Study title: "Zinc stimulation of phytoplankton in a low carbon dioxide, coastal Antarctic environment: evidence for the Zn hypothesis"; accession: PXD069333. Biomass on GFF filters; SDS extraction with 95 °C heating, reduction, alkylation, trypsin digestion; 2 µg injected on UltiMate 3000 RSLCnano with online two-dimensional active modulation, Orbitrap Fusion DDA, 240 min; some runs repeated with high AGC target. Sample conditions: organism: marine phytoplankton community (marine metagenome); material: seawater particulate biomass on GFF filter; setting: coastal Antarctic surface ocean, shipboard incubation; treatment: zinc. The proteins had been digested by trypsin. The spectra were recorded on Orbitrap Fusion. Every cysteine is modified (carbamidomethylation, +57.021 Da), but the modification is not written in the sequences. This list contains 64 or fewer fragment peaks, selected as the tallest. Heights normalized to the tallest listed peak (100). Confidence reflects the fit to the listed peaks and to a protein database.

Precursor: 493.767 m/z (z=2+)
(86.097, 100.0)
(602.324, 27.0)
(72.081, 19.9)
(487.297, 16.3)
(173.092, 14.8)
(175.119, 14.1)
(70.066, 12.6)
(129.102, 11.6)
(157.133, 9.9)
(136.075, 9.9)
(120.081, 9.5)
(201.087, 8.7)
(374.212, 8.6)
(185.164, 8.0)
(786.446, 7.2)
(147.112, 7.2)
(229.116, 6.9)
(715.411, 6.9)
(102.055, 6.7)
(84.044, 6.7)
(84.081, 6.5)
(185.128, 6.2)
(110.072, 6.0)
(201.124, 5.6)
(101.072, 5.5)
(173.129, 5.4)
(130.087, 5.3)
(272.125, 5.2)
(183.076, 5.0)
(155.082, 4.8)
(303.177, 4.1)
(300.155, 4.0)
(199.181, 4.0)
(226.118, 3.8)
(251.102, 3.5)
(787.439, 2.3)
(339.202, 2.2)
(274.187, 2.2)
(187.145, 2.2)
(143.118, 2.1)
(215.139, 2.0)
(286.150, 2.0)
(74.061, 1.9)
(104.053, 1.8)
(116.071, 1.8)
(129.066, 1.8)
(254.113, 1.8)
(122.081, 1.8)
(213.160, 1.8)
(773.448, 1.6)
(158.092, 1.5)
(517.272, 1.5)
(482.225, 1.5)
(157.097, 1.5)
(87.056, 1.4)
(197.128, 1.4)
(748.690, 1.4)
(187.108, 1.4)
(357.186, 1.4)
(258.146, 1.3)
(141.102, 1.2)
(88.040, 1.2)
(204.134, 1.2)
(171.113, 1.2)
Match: EAALDLAQR (confident)
Molecular formula: C41H71N13O15
Explained intensity: 64%
Cleavages seen: 7 of 8
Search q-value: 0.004
Precursor neutral mass: 985.519 Da
Residues whose order the peaks leave open: E1-A2
Ion assignments:
(86.097, 100.0) [imm L/I]
(602.324, 27.0) [y5]
(72.081, 19.9) [unassigned]
(487.297, 16.3) [y4]
(173.092, 14.8) [a2]
(175.119, 14.1) [y1]
(70.066, 12.6) [unassigned]
(129.102, 11.6) [unassigned]
(157.133, 9.9) [int AL-CO]
(136.075, 9.9) [unassigned]
(120.081, 9.5) [unassigned]
(201.087, 8.7) [b2]
(374.212, 8.6) [y3]
(185.164, 8.0) [unassigned]
(786.446, 7.2) [y7]
(147.112, 7.2) [unassigned]
(229.116, 6.9) [int LD]
(715.411, 6.9) [y6]
(102.055, 6.7) [a1]
(84.044, 6.7) [imm E-H2O]
(84.081, 6.5) [unassigned]
(185.128, 6.2) [int AL]
(110.072, 6.0) [unassigned]
(201.124, 5.6) [int LD-CO]
(101.072, 5.5) [imm Q]
(173.129, 5.4) [unassigned]
(130.087, 5.3) [unassigned]
(272.125, 5.2) [b3]
(183.076, 5.0) [b2-H2O]
(155.082, 4.8) [unassigned]
(303.177, 4.1) [y2]
(300.155, 4.0) [int ALD]
(199.181, 4.0) [unassigned]
(226.118, 3.8) [unassigned]
(251.102, 3.5) [unassigned]
(787.439, 2.3) [unassigned]
(339.202, 2.2) [unassigned]
(274.187, 2.2) [unassigned]
(187.145, 2.2) [unassigned]
(143.118, 2.1) [unassigned]
(215.139, 2.0) [unassigned]
(286.150, 2.0) [y2-NH3]
(74.061, 1.9) [unassigned]
(104.053, 1.8) [unassigned]
(116.071, 1.8) [unassigned]
(129.066, 1.8) [unassigned]
(254.113, 1.8) [b3-H2O]
(122.081, 1.8) [unassigned]
(213.160, 1.8) [unassigned]
(773.448, 1.6) [unassigned]
(158.092, 1.5) [y1-NH3]
(517.272, 1.5) [unassigned]
(482.225, 1.5) [b5-H2O]
(157.097, 1.5) [unassigned]
(87.056, 1.4) [unassigned]
(197.128, 1.4) [unassigned]
(748.690, 1.4) [unassigned]
(187.108, 1.4) [unassigned]
(357.186, 1.4) [y3-NH3]
(258.146, 1.3) [unassigned]
(141.102, 1.2) [unassigned]
(88.040, 1.2) [imm D]
(204.134, 1.2) [unassigned]
(171.113, 1.2) [unassigned]